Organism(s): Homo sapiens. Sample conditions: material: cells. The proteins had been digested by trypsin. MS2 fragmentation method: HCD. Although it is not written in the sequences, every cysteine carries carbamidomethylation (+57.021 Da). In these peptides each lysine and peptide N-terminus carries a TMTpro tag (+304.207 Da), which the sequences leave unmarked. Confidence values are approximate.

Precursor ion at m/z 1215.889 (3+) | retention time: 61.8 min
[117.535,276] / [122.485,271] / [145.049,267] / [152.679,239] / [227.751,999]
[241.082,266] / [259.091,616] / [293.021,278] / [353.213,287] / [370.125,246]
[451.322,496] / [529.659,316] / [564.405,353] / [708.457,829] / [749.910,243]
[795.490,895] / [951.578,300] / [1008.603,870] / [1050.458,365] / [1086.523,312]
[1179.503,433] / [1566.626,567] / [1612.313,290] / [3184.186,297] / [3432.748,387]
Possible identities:
1. EGDGEEEEEEEVEEEEQEAQGGVSGSLK | 0.90
Modifications: only the fixed ones; Molecular formula: C136[13C]14H235N33[15N]4O67; Monoisotopic mass: 3644.6470 Da; Matched intensity: 56%; Protein match: Bromodomain and PHD finger-containing protein 3 (BRPF3, Q9ULD4); Order taken from the database: E1-E7, V12-Q20, G22-V23, G25-S26
Identified fragments:
* 241.08 = internal EE-H2O
* 259.09 = internal EE
* 451.32 = y1
* 564.41 = y2
* 708.46 = y4
* 795.49 = y5
* 951.58 = y7
* 1008.60 = y8
* 1050.46 = b7
* 1179.50 = b8
* 1566.63 = b11